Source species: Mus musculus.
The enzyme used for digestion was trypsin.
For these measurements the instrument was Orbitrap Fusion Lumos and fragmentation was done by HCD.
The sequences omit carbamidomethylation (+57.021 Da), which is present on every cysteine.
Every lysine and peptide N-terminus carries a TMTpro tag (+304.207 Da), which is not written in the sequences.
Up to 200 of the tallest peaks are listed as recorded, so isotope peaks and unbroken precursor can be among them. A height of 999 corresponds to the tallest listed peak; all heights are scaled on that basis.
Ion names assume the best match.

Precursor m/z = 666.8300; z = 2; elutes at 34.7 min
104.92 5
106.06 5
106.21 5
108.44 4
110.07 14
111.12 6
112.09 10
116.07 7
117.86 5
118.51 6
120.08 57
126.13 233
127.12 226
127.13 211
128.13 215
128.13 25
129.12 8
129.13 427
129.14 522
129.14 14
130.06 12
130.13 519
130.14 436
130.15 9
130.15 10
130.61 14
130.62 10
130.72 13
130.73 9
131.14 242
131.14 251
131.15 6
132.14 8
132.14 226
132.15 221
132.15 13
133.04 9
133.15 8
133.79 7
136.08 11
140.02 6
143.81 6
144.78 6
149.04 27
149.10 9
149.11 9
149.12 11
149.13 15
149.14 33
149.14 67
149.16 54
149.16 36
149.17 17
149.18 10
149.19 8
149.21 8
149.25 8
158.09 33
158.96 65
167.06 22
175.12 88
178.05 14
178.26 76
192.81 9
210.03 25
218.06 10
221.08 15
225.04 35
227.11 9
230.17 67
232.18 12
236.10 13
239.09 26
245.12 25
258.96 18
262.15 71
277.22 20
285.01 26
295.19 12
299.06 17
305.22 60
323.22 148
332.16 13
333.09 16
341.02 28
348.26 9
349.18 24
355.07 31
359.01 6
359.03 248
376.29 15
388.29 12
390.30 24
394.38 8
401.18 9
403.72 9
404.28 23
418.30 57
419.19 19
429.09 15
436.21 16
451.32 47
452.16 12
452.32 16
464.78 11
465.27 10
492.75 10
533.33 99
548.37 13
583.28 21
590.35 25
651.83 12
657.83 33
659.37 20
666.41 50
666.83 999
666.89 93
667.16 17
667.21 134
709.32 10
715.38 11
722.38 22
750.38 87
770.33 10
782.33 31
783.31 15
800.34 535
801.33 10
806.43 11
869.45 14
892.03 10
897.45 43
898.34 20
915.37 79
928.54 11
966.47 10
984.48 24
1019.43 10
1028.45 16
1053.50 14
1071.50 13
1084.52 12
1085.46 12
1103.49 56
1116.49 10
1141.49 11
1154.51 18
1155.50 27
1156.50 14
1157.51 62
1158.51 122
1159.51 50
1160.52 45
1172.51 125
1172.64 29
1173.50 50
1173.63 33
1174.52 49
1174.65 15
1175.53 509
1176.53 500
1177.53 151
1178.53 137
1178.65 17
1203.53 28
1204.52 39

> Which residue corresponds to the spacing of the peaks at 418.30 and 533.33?
For a gap of 115.03, the match is aspartate (D), with residue mass 115.03.

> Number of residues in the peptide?
Its length is 9 residues.

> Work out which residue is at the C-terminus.
Arginine (R)

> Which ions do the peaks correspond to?
112.09 = immonium R-NH3, 120.08 = immonium F, 126.13 = reporter, 127.12 = reporter, 127.13 = reporter, 128.13 = reporter, 128.13 = reporter, 129.13 = reporter, 129.14 = reporter, 129.14 = reporter, 130.13 = reporter, 130.14 = reporter, 130.15 = reporter, 131.14 = reporter, 131.14 = reporter, 131.15 = reporter, 132.14 = reporter, 132.14 = reporter, 132.15 = reporter, 132.15 = reporter, 133.04 = immonium C(cam), 133.15 = reporter, 158.09 = y1-NH3, 175.12 = y1, 245.12 = y2-NH3, 262.15 = y2, 305.22 = intact tag, 332.16 = y3-NH3, 333.09 = internal DGC, 349.18 = y3, 390.30 = a1, 418.30 = b1, 419.19 = y4-NH3, 436.21 = y4, 452.16 = internal GCFS, 533.33 = b2, 583.28 = y5, 590.35 = b3, 657.83 = precursor-H2O++, 666.83 = precursor++, 722.38 = a4, 750.38 = b4, 782.33 = y7-H2O, 783.31 = y7-NH3, 800.34 = y7, 801.33 = y7 M+1, 869.45 = a5, 897.45 = b5, 898.34 = y8-NH3, 915.37 = y8, 966.47 = b6-H2O, 984.48 = b6, 1053.50 = b7-H2O, 1071.50 = b7

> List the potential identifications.
* LDGCFSSSR - firm, 99%